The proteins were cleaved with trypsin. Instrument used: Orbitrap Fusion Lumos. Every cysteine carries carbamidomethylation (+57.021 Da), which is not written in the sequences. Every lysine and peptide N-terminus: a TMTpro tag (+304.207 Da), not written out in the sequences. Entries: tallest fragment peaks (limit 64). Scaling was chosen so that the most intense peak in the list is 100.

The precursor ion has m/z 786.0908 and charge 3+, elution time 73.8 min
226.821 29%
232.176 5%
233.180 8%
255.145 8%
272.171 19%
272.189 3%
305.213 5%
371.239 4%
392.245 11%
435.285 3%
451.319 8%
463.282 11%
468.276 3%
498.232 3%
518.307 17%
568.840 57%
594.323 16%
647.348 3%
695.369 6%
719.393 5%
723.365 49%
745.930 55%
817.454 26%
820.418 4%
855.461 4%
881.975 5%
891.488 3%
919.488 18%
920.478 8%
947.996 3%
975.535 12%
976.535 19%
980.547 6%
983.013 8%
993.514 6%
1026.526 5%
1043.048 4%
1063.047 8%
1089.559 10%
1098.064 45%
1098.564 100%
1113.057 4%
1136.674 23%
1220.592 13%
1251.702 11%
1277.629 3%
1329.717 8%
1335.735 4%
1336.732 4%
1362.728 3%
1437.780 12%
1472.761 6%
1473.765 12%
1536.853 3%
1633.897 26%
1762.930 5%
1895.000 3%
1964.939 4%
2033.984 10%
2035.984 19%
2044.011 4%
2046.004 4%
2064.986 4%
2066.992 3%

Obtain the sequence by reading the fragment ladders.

Precursor record: m/z 786.0908 | charge 3+ | neutral mass 2355.251 Da.

y series | from C-terminus | start H2O + H+ (19.018):
y2 272.171: +253.153 = a gap that may be P + R (this step gives no order)
y3 371.239: +99.068 = V
y4 518.307: +147.068 = F
y5 647.348: +129.041 = E
y7 1136.674: +489.326 = a gap that may be G + K(+304.21) (this step gives no order)
y8 1251.702: +115.028 = a gap consistent with D
y9 1437.780: +186.078 = W
y10 1536.853: +99.073 = V
y11 1633.897: +97.044 = P
y12 1762.930: +129.033 = E
Taking the last y ion from MH+ leaves 593.33 = an unread stretch

We read the b series from the N-terminus, starting from a proton (1.007):
b1 392.245: +391.238 = S with the terminal +304.21
b2 463.282: +71.037 = A
b3 594.323: +131.041 = M
b4 723.365: +129.042 = E
b5 820.418: +97.053 = P
b6 919.488: +99.070 = V
b8 1220.592: +301.104 = a gap that may be D + W (this step gives no order)

Together the steps give SAMEPVW<115.028><489.326>EFV<253.153>, with each open stretch written as its mass.

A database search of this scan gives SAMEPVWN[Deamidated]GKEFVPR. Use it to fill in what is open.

The gap of 115.028 is N[Deamidated], calculated 115.027.
The gap of 489.326 is GK[TMTpro], calculated 489.324.
The gap of 253.153 is PR, calculated 253.154.
Whole peptide: calculated 2355.254 Da, measured 2355.251.

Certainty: 0.99
Peak assignments:
m/z 272.171: y2 +PR
m/z 371.239: y3 +V
m/z 518.307: y4 +F
m/z 647.348: y5 +E
m/z 1136.674: y7 +GK
m/z 568.840: y7^2
m/z 1251.702: y8 +N[Deamidated]
m/z 1437.780: y9 +W
m/z 719.393: y9^2
m/z 1536.853: y10 +V
m/z 1633.897: y11 +P
m/z 817.454: y11^2
m/z 1762.930: y12 +E
m/z 881.975: y12^2
m/z 983.013: y14^2 +AM
m/z 392.245: b1 +S
m/z 463.282: b2 +A
m/z 594.323: b3 +M
m/z 723.365: b4 +E
m/z 820.418: b5 +P
m/z 919.488: b6 +V
m/z 1220.592: b8 +WN[Deamidated]
m/z 855.461: b10^2 +GK
m/z 993.514: b12^2 +EF
m/z 1043.048: b13^2 +V
m/z 255.145: y2-NH3
m/z 435.285: a2
m/z 695.369: a4
m/z 891.488: a6
m/z 498.232: internal-PVWN[Deamidated]
m/z 305.213: cleaved tag